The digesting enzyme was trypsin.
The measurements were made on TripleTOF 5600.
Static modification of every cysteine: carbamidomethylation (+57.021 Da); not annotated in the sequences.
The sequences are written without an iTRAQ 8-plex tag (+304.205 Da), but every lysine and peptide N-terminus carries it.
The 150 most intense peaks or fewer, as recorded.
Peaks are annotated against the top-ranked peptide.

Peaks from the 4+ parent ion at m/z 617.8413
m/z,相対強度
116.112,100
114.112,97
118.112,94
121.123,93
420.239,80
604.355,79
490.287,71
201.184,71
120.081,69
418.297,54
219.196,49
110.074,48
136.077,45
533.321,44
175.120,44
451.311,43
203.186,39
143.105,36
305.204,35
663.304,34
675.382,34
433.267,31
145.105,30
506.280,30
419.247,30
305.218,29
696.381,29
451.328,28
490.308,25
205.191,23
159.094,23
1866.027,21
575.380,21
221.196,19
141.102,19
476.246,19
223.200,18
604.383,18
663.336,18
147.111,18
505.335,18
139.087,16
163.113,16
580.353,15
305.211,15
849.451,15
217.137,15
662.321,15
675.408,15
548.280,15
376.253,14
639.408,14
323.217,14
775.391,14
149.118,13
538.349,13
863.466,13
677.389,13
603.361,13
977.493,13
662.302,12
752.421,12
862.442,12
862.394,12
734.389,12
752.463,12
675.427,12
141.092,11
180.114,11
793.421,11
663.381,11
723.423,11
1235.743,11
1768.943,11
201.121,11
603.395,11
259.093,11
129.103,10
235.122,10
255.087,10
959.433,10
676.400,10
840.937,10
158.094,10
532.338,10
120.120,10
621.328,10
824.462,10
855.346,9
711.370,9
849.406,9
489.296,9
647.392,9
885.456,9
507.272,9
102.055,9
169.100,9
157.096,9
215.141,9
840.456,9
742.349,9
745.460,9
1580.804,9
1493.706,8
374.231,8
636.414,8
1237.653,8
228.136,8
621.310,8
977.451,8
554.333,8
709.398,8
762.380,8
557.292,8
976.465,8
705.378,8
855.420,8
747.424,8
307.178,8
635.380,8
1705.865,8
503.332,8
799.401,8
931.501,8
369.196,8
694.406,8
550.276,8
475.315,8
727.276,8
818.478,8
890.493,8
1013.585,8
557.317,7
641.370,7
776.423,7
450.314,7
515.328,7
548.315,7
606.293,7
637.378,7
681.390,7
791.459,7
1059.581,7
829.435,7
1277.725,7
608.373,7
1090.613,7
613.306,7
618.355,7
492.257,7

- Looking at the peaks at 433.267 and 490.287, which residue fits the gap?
  The interval measures 57.020 and matches glycine (G), residue mass 57.021.

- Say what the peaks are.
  [(175.120, "y1 +R"), (419.247, "y3 +LM"), (506.280, "y4 +S"), (621.310, "y5 +D"), (734.389, "y6 +I"), (849.406, "y7 +D"), (641.370, "y8^2 +K"), (849.451, "y12^2"), (1768.943, "y13 +A"), (1866.027, "y14 +P"), (433.267, "b1 +Q"), (490.287, "b2 +G"), (158.094, "y1-NH3"), (840.456, "y12-H2O^2"), (840.937, "y12-NH3^2"), (575.380, "a3"), (305.211, "whole tag"), (114.112, "reporter ion"), (116.112, "reporter ion"), (118.112, "reporter ion"), (120.120, "reporter ion"), (121.123, "reporter ion")]

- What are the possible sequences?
  QGLPATSDIKDIDSLMR
Match confidence: 0.95

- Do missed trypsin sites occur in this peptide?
  1, on the C-terminal side of K10.

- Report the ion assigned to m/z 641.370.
  That's y8^2 at m/z 641.370, in other words the last 8 residues (KDIDSLMR), charge 2+.